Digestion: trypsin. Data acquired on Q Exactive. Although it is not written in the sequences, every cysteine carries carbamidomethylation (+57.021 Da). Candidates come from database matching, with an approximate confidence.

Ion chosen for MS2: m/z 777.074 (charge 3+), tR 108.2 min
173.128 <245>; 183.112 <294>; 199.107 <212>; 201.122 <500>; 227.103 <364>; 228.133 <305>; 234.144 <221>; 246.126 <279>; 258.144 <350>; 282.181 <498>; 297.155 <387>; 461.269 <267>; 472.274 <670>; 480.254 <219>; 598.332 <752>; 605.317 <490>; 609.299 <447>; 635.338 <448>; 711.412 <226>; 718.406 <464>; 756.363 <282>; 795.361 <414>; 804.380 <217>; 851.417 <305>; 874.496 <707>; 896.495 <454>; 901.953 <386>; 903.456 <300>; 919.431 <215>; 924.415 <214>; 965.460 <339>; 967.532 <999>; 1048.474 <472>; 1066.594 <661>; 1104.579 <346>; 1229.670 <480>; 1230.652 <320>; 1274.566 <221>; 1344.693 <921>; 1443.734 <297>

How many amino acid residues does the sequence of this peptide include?
Length: 23 residues.

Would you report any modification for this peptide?
No.

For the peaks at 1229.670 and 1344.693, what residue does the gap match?
The gap amounts to 115.023; the matching residue is aspartate (D) at residue mass 115.027.

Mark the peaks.
mz,ion
234.14,y2
461.27,y4
598.33,y5
711.41,y6
896.50,y8
967.53,y9
1066.59,y10
1229.67,y11
1344.69,y12
1443.73,y13
851.42,y16++
901.95,y17++
201.12,b2
183.11,b2-H2O
282.18,b3-H2O
173.13,a2
228.13,int QV
258.14,int SVA

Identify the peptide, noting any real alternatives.
1. ISVAGVTSGNVDYVANAIHQVSK, confident

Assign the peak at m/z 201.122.
The annotation at m/z 201.122 is b2, which stands for the first 2 residues (IS), charge 1+.

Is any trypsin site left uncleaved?
No missed cleavages.